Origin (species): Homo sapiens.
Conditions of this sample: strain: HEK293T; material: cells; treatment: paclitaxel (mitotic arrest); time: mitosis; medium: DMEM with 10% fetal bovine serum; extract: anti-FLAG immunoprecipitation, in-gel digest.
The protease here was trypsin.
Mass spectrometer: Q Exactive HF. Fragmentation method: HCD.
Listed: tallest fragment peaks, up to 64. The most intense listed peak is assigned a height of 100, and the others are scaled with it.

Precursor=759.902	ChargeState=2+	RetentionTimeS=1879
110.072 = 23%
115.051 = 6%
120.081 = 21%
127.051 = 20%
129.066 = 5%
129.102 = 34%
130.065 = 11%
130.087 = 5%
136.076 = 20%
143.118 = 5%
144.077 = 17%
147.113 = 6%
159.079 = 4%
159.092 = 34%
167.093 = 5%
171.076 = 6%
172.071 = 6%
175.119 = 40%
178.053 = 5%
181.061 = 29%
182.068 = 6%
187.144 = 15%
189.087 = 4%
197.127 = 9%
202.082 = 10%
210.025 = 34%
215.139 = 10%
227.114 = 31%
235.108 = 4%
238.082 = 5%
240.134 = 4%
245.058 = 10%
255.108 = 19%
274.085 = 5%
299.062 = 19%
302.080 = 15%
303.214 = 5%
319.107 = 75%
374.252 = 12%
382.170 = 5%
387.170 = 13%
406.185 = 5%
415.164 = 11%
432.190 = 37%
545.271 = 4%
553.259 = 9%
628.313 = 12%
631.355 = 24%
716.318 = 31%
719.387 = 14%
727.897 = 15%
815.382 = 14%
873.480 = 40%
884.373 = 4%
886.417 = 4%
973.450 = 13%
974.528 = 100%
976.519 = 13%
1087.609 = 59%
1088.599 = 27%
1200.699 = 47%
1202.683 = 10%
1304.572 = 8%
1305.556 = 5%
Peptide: [+57.0215]-NM[+15.9949]LLTLEQEAKR 85%
Intensity explained: 50%; Cleavages seen: 9 of 11; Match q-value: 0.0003; From protein: Large ribosomal subunit protein uL29m (MRPL47, Q9HD33); Organism: Homo sapiens; Neutral mass: 1517.789 Da; Order not fixed by the main ion series: L6-E7, Q8-E9
Ions assigned: y1 = 175.119, y2 = 303.214, y3 = 374.252, y5 = 631.355, y7 = 873.480, y8 = 974.528, y9 = 1087.609, y10 = 1200.699, b1 = 172.071, b2 = 319.107, b3 = 432.190, b4 = 545.271, b2-CH4SO = 255.108, b2-NH3 = 302.080, b3-NH3 = 415.164, b5-H2O = 628.313, a1 = 144.077, internal LT-CO = 187.144, internal LT-H2O = 197.127, internal LT = 215.139